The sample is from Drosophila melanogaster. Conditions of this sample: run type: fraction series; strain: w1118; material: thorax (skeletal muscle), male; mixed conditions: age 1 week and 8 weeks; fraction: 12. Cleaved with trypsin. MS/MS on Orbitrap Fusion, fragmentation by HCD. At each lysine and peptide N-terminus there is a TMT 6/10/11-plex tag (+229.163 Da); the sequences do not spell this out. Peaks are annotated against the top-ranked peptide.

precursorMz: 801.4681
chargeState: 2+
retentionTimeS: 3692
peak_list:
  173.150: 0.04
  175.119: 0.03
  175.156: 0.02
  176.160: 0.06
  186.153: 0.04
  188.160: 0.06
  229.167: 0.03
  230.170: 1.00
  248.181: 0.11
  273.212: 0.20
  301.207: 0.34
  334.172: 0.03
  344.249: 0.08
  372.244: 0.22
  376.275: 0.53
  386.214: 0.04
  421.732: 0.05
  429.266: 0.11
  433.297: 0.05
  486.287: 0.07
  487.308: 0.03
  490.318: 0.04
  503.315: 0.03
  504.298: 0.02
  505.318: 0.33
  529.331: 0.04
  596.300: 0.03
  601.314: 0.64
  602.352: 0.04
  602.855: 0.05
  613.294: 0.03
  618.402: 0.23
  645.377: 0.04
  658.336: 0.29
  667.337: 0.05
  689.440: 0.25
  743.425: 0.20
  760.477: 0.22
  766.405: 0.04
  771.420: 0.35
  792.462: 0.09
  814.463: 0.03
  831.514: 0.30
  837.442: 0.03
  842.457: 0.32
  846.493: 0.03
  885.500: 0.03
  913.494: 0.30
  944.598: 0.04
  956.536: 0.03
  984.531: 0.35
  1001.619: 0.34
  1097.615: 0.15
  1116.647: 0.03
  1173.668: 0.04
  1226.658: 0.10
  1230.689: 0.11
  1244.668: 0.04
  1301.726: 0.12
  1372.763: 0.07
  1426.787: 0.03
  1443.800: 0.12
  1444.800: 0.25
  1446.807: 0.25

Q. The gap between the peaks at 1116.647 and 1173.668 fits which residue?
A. The gap equals 57.021 and corresponds to glycine (G), which has a residue mass of 57.021.

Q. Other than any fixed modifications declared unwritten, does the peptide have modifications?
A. No modification to report.

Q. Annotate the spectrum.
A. 376.275 (y1+), 505.318 (y2+), 618.402 (y3+), 689.440 (y4+), 760.477 (y5+), 831.514 (y6+), 944.598 (y7+), 1001.619 (y8+), 1116.647 (y9+), 1173.668 (y10+), 1230.689 (y11+), 1301.726 (y12+), 301.207 (b1+), 372.244 (b2+), 429.266 (b3+), 486.287 (b4+), 601.314 (b5+), 658.336 (b6+), 771.420 (b7+), 842.457 (b8+), 913.494 (b9+), 984.531 (b10+), 1097.615 (b11+), 1226.658 (b12+), 487.308 (y2-H2O+), 273.212 (a1+), 344.249 (a2+), 743.425 (a7+), 814.463 (a8+), 885.500 (a9+), 956.536 (a10+), 792.462 (p-H2O++), 230.170 (whole tag)

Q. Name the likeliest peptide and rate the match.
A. AAGGDGIAAAIEK - 99%

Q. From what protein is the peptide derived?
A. Membrane-bound acylglycerophosphatidylinositol O-acyltransferase frj (frj, Q9VMD5), residues 473 to 485.

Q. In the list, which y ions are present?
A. y1, y2, y3, y4, y5, y6, y7, y8, y9, y10, y11 and y12.